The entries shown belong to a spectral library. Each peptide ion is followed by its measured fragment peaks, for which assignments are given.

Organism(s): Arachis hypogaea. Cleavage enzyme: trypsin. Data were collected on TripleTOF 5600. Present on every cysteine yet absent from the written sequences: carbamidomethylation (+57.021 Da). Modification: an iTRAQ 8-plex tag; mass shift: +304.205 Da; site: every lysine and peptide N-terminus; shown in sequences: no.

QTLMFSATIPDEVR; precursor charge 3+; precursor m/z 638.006
110.076	19	?
136.079	18	?
141.098	17	?
143.101	19	?
143.111	27	?
147.113	34	?
158.094	21	y1-NH3
159.081	14	?
163.111	21	?
175.120	38	y1
201.184	59	?
203.185	16	?
205.194	14	?
213.092	17	?
217.096	14	?
219.187	22	?
219.197	27	?
221.194	16	?
245.079	14	?
251.140	15	?
274.190	39	y2
305.216	30	?
342.128	21	internal PDE
348.154	14	?
376.239	21	?
403.224	13	y3
403.242	18	?
404.273	25	?
419.252	75	?
420.241	19	?
433.257	46	?
433.282	45	?
441.213	13	?
451.304	16	?
451.319	29	?
483.307	20	?
490.297	12	?
516.311	40	b2-H2O
523.285	14	?
532.335	26	?
534.303	59	?
534.325	59	b2
566.327	14	?
598.281	22	y5-NH3
603.370	12	?
615.307	100	y5
615.339	12	?
620.299	13	?
629.392	31	b3-H2O
645.431	17	?
646.415	18	?
647.375	27	?
647.402	43	b3
648.397	12	?
692.354	21	?
728.388	16	y6
763.438	18	?
778.429	51	b4
779.417	22	?
791.442	14	?
829.444	23	y7
900.488	15	y8
994.543	24	b6-H2O
1012.528	12	b6
Posterior probability: 0.99

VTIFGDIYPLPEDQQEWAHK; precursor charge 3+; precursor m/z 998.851
136.078	67	immonium Y
141.098	15	?
143.104	15	?
145.104	11	?
145.115	12	?
147.111	16	?
159.089	13	immonium W
175.119	16	?
183.151	19	?
201.187	34	?
203.186	16	?
211.147	11	?
219.191	28	?
221.197	15	?
255.087	16	?
288.209	27	?
305.217	25	?
320.130	22	?
340.161	11	?
342.135	16	?
359.168	13	?
404.282	65	b1
437.230	11	?
440.200	18	?
451.305	32	?
451.323	26	y1
458.311	23	?
461.299	13	?
487.228	13	?
487.318	23	b2-H2O
490.285	13	?
505.324	27	b2
505.345	17	?
534.247	12	?
588.358	25	?
588.374	25	y2
588.393	19	?
600.395	18	b3-H2O
600.418	15	?
618.388	15	?
618.411	47	b3
659.402	24	y3
659.427	22	?
731.443	17	?
765.473	34	b4
780.372	12	?
845.495	28	y4
891.447	16	y12++
937.478	57	?
937.519	100	b6
937.557	31	?
937.573	23	?
1022.623	15	?
1050.589	78	b7
1050.635	29	?
1093.562	11	?
1213.643	18	y7-NH3
1213.668	50	b8
1213.701	16	?
1230.661	11	y7
1344.638	16	?
1423.790	24	b10
1553.740	16	y10-H2O
1571.756	33	y10
Posterior probability: 0.99

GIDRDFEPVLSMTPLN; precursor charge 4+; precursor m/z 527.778
133.065	57	?
136.077	80	?
141.103	25	?
145.107	22	?
183.150	51	?
185.170	22	?
201.191	30	?
211.151	31	?
219.195	37	?
224.106	25	?
255.087	27	?
259.095	100	?
261.106	32	?
300.124	15	?
302.118	13	?
305.215	23	intact tag
305.220	32	?
326.174	12	y3-NH3
328.216	18	?
343.198	17	y3
362.220	17	?
362.244	25	?
374.176	15	?
376.255	27	?
418.295	19	?
419.242	18	?
440.278	26	?
440.303	15	?
447.286	26	?
451.306	50	?
468.281	21	?
473.237	15	?
475.320	18	b2
489.333	22	?
503.283	15	?
505.264	17	?
508.328	19	?
510.324	15	?
520.259	20	?
525.293	22	?
525.311	15	?
549.218	20	?
569.285	61	b7++
597.352	17	?
617.830	33	b8++
638.388	42	?
667.338	25	?
723.892	23	b10++
749.348	20	?
758.385	16	y7-NH3
844.431	22	b5-NH3
861.458	17	?
861.477	35	b5
879.492	20	?
930.461	12	?
980.549	14	?
992.590	15	?
1029.514	18	?
1109.589	24	?
1137.610	22	?
1234.599	32	?
1333.729	27	b9
1516.811	15	b11-NH3
1533.803	18	b11
Posterior probability: 0.99

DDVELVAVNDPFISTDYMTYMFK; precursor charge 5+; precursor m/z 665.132
104.055	10	immonium M
136.079	72	immonium Y
141.103	13	?
143.122	12	?
145.104	16	?
147.111	10	?
163.099	13	?
163.114	22	?
171.078	10	?
171.114	10	?
188.113	11	?
189.089	12	?
201.183	37	?
201.192	10	?
203.184	12	?
213.088	9	?
215.125	13	?
217.139	25	?
219.118	12	?
219.193	28	?
237.121	9	?
245.131	15	?
252.147	9	?
255.087	14	?
259.095	16	?
266.104	9	?
286.110	9	?
305.207	17	?
305.229	8	?
380.144	9	internal TDY
383.165	52	?
404.271	21	?
404.290	18	?
418.297	17	?
420.245	29	b1
451.297	26	?
451.322	69	y1
467.174	9	?
503.332	13	?
503.349	13	?
534.266	9	?
535.256	56	?
535.273	58	b2
562.338	10	?
598.384	51	y2
634.338	37	b3
644.303	10	?
729.405	10	?
729.434	11	y3
735.376	11	?
762.380	9	?
763.373	100	b4
763.407	24	?
764.391	17	?
848.481	12	?
876.448	59	?
876.460	9	b5
876.492	16	?
892.507	8	y4
975.520	11	b6
975.550	12	?
993.534	11	y5
1046.532	10	?
1046.604	8	?
Posterior probability: 0.99